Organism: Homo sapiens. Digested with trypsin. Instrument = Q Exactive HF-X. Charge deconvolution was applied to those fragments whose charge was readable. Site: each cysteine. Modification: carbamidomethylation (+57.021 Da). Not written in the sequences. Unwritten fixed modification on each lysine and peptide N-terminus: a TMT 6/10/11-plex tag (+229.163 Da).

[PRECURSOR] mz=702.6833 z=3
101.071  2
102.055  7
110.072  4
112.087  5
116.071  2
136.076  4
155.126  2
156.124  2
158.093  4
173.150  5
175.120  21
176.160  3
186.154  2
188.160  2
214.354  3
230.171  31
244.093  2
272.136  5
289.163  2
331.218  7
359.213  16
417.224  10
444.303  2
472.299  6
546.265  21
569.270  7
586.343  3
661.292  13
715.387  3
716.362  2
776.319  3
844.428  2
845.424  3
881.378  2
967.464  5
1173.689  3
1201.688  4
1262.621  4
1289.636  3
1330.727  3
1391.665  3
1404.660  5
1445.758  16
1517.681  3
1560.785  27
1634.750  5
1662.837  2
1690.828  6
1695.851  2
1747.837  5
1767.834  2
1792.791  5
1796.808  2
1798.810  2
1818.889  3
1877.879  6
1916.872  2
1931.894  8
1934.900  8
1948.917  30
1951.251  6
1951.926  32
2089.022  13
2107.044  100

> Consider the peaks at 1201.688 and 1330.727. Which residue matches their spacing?
Measured gap 129.039 versus residue mass 129.043: a match to glutamate (E).

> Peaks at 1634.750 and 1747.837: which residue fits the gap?
That is a gap of 113.087, so it matches leucine or isoleucine (L/I) (residue mass 113.084).

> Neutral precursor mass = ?
2105.028 Da, calculated as (m/z − 1.00728) × 3.

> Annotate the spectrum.
Q immonium: 101.071
E immonium: 102.055
R-17 immonium: 112.087
y1-17: 158.093
y1: 175.120
cleaved tag: 230.171
y2-17: 272.136
y2: 289.163
a1: 331.218
b1: 359.213
y3: 417.224
a2: 444.303
b2: 472.299
y4: 546.265
b3: 586.343
y5: 661.292
b4: 715.387
y6: 776.319
b5: 844.428
b10^2+: 845.424
a6: 1173.689
b6: 1201.688
y8: 1262.621
b7: 1330.727
y9: 1391.665
b8: 1445.758
b9: 1560.785
y11: 1634.750
y12: 1747.837

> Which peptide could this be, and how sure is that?
EINEEKEDDEQNR - 0.99

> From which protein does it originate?
Palmdelphin (PALMD, Q9NP74), residues 158 to 170.

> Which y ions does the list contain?
y1, y2, y3, y4, y5, y6, y8, y9, y11 and y12.

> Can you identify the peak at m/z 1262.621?
Assignment for m/z 1262.621: y8, i.e. the last 8 residues (KEDDEQNR), charge 1+.

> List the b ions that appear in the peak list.
b1, b2, b3, b4, b5, b6, b7, b8, b9 and b10.